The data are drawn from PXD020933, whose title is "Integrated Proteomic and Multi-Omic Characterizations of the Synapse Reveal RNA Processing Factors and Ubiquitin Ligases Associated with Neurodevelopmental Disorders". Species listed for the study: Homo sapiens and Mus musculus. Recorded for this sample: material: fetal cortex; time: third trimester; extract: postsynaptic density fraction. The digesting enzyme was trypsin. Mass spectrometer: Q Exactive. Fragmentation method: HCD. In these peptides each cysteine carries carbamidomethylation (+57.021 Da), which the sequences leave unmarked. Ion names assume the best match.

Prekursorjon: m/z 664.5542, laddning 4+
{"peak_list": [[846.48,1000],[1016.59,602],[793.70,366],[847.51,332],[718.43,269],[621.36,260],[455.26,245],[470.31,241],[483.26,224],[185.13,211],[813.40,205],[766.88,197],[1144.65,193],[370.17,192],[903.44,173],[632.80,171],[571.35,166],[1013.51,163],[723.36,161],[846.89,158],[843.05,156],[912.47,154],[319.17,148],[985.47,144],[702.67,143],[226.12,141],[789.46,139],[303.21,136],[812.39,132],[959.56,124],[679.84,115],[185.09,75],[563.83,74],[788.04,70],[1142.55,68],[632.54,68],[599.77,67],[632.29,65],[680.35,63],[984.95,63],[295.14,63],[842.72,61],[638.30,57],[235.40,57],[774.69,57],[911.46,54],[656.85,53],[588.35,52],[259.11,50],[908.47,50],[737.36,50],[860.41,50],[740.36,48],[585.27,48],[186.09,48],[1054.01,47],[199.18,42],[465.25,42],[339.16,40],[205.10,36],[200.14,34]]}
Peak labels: y3 = 319.17; y7 = 737.36; y13^2 = 723.36; y14^2 = 766.88; y15^2 = 846.89; y16^2 = 903.44; y18^3 = 702.67; y20^3 = 774.69; y21^3 = 793.70; y22^3 = 842.72; y22^4 = 632.29; b2-18 = 259.11; y22^4 isotope = 632.54; y22^4 2nd isotope = 632.80; y22^3 isotope = 843.05
Interpretation: [Acetyl]-SFGSEHYLCSSSSYRKVFGDGSR - 0.99
Mods: acetylation on the N-terminus
Formula: C114H167N33O39S
Calculated mass: 2654.1820 Da
Error: +2.2 ppm
Bond coverage: 10 of 22
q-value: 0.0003
Source protein: Alpha-internexin (INA, Q16352)
Location: 2-24
Residues whose order the peaks leave open: S4-E5, H6-Y7, S11-K16, V17-D20, G21-R23
Probably co-isolated: SPQGLGAFTPVVR, 2+, precursor 664.87. Ions: b2 = 185.09; b4 = 370.17; y4 = 470.31; b5 = 483.26; y5 = 571.35; y6 = 718.43; y7 = 789.46; y8 = 846.48; y9 = 959.56; y10 = 1016.59; y11 = 1144.65